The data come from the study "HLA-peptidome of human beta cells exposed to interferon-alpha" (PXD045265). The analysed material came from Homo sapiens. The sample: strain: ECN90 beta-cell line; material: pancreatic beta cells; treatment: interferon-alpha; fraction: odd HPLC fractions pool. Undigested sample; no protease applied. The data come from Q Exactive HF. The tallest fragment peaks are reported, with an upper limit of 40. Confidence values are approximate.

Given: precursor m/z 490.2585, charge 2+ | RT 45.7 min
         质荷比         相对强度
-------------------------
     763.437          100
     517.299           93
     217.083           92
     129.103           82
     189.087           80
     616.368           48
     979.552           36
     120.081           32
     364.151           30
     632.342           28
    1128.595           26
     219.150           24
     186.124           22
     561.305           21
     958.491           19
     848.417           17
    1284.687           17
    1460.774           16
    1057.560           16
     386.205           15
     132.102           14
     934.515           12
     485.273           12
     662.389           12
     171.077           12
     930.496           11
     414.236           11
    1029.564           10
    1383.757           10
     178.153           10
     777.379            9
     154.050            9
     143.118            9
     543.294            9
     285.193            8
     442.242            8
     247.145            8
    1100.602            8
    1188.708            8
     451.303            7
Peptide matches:
  SEFVGKEAI (confidence 0.99)
Modified residues: none
Formula: C44H70N10O15
Precursor mass error: +0.2 ppm
Explained intensity: 60%
Backbone bonds with an ion: 5 of 8
Taxon: Homo sapiens
Annotation: y1 (132.10); y5 (517.30); y6 (616.37); y7 (763.44); b2 (217.08); b3 (364.15); b7 (777.38); b8 (848.42); a2 (189.09); int. GK (186.12); int. FV-CO (219.15); int. FV (247.15); int. VGK (285.19); int. GKEA (386.21); int. VGKE (414.24); imm F (120.08)